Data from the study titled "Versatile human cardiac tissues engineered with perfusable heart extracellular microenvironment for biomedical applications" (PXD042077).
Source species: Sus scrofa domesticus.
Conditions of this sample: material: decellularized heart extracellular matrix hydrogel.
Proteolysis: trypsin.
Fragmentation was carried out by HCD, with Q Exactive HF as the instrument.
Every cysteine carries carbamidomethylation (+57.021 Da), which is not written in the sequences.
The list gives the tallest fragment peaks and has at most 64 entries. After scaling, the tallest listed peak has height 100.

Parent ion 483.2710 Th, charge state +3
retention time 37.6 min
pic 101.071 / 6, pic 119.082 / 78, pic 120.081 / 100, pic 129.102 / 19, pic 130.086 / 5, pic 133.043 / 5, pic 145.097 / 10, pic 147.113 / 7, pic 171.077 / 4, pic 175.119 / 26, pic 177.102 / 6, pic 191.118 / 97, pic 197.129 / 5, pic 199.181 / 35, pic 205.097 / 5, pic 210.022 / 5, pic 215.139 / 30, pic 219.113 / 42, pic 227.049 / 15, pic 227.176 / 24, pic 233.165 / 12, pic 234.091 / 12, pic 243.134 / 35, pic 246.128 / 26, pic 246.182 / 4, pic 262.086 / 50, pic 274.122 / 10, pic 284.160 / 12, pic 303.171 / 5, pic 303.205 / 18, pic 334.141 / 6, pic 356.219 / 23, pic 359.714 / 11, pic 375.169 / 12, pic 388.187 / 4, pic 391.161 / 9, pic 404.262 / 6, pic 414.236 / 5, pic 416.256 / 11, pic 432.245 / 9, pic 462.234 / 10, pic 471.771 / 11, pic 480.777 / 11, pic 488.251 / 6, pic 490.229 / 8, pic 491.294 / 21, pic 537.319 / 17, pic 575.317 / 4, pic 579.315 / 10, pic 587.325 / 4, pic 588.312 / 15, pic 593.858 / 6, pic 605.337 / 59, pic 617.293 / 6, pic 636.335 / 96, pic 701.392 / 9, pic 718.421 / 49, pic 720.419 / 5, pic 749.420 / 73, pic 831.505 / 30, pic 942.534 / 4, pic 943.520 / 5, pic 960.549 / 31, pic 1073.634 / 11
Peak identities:
- imm(C(cam)), 133.043
- y_1, 175.119
- a_2, 234.091
- b_2, 262.086
- y_5²⁺, 303.171
- internal-ILE, 356.219
- y_6²⁺, 359.714
- b_3, 375.169
- y_3, 404.262
- y_7²⁺, 416.256
- y_8-H2O²⁺, 471.771
- y_8²⁺, 480.777
- b_4, 488.251
- y_4, 491.294
- y_9²⁺, 537.319
- y_5-H2O, 587.325
- y_5-NH3, 588.312
- y_10²⁺, 593.858
- y_5, 605.337
- b_5, 617.293
- y_6-NH3, 701.392
- y_6, 718.421
- y_7, 831.505
- y_8-H2O, 942.534
- y_8-NH3, 943.520
- y_8, 960.549
- y_9, 1073.634
Peptide call: TCILEILNSTKR
P(correct): 99%
Mods: only the fixed ones
Error: +3.3 ppm
Explained intensity: 35%
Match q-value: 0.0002
Observed mass: 1446.791 Da
Order not fixed by the main ion series: T1-C2, T10-K11